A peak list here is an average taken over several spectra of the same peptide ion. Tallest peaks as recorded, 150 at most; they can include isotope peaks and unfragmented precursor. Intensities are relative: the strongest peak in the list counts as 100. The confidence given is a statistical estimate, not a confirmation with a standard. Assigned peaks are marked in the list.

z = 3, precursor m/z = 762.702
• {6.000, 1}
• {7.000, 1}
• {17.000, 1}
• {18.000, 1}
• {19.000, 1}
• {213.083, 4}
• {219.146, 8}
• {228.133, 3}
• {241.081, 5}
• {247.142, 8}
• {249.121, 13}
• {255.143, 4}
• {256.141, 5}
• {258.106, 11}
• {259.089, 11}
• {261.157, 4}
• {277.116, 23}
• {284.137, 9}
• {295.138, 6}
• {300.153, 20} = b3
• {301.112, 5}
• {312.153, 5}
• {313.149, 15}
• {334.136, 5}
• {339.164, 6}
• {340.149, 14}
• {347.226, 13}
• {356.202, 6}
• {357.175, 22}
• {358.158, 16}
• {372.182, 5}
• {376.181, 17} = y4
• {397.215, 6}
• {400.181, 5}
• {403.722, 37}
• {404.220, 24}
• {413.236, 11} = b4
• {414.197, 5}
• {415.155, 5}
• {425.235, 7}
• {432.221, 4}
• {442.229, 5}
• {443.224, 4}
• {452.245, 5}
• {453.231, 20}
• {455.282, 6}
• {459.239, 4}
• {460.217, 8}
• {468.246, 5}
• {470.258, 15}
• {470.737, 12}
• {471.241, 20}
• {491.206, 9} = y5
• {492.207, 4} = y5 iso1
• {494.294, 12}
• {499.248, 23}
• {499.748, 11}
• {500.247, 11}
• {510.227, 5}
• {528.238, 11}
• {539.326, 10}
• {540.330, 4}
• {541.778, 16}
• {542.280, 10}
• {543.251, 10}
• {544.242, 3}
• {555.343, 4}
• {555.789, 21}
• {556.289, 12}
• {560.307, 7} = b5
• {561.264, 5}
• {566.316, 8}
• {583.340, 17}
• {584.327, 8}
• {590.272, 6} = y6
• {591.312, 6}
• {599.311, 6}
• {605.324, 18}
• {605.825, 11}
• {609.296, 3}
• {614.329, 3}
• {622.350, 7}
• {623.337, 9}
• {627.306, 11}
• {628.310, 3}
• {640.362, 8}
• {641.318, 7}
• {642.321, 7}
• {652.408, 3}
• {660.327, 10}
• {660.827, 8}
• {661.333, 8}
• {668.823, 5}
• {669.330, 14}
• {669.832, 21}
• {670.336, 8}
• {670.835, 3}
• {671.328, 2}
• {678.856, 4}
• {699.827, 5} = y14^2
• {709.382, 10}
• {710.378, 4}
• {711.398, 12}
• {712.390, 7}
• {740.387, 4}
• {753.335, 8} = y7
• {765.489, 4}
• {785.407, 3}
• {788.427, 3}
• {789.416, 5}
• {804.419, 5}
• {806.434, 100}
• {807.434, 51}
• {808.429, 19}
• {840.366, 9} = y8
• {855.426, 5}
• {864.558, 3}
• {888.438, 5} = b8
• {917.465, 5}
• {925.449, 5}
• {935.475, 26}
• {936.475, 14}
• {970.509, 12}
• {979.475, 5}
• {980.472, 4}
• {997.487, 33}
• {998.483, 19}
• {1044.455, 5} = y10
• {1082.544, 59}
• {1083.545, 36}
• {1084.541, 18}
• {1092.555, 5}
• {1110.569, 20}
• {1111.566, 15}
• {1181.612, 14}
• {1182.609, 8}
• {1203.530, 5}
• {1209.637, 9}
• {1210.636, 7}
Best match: ADLLFVDNPVGTGFSYVDGGDK (90%)
Elemental formula: C103H152N24O35 | Calculated mass: 2285.0852 Da | Share of listed intensity explained: 7% | Backbone bonds with an ion: 10 of 21 | Order not shown by the fragments: A1-L3, V6-N8, P9-T12, G13-F14, G19-K22

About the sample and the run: Taxonomy: Zea mays. Fragmented by CID.